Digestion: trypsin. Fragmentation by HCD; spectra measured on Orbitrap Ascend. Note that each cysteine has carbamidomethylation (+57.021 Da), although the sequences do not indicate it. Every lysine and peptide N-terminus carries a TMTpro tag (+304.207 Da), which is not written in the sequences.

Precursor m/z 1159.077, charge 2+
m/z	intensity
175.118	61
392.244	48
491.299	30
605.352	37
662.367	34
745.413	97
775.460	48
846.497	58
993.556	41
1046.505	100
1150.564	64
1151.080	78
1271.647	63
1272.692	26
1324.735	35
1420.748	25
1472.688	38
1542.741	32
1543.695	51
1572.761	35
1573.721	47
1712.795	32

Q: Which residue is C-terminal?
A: R, that is, arginine.

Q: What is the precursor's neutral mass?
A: 2316.139 Da, calculated as (m/z − 1.00728) × 2.

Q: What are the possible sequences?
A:
* SVNGLAFYDWDNTELIR (confident, 99%)

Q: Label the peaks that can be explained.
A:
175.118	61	y1
392.244	48	b1
491.299	30	?
605.352	37	b3
662.367	34	b4
745.413	97	y6
775.460	48	b5
846.497	58	b6
993.556	41	b7
1046.505	100	y8
1150.564	64	p-NH3²⁺
1151.080	78	?
1271.647	63	b9
1272.692	26	?
1324.735	35	?
1420.748	25	?
1472.688	38	?
1542.741	32	y12
1543.695	51	?
1572.761	35	b11
1573.721	47	?
1712.795	32	y14

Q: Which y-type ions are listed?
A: y1, y6, y8, y12 and y14.

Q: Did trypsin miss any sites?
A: There are none.

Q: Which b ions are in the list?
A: b1, b3, b4, b5, b6, b7, b9 and b11.

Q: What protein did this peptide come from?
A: Coatomer subunit beta' (COPB2, P35606, Homo sapiens), residues 443 to 459.